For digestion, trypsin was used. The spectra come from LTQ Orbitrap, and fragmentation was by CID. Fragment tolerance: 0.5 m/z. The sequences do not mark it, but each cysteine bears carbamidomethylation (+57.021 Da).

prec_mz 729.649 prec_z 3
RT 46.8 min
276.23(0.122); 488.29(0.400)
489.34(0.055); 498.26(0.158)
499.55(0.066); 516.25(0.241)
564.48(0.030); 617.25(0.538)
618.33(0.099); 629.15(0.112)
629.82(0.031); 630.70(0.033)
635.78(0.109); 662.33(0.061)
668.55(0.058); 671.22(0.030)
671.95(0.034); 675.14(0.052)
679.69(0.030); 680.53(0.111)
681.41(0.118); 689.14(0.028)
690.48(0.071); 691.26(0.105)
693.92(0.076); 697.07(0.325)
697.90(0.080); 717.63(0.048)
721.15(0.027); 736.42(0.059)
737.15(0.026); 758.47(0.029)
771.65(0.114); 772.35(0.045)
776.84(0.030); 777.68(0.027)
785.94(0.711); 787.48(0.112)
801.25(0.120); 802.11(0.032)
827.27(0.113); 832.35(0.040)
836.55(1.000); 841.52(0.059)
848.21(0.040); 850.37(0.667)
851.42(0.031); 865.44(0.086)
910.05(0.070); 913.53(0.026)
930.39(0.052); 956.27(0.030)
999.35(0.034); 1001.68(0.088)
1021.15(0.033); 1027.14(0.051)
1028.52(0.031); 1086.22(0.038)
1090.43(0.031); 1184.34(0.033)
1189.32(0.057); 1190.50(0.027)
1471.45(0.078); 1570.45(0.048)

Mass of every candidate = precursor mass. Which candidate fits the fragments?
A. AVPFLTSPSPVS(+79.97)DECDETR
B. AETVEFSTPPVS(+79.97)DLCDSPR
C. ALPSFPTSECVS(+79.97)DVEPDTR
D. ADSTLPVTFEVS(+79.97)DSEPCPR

ALPSFPTSECVS(+79.97)DVEPDTR, listed as C. Tally of matched b and y ions: 6 for A, 2 for B, 18 for C and 4 for D.

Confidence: near certain, 99%
Fragment ions: y2 276.23; y4 488.29; y4 isotope 489.34; b5-H2O 498.26; b5 516.25; y5 617.25; y5 isotope 618.33; y10++ 629.15; y11++ 693.92; parent-H3PO4+++ 697.07; b13++ 736.42; b14-H2O++ 776.84; b14++ 785.94; y14-H3PO4++ or y13++ 787.48; b8 or b15-H3PO4++ 801.25; y14-H2O++ 827.27; y14++ 836.55; b15++ 850.37; y15++ 910.05; b9 930.39; b17++ 956.27; y9-H3PO4 999.35; y17++ 1001.68; b10 1090.43; b13 1471.45; b14 1570.45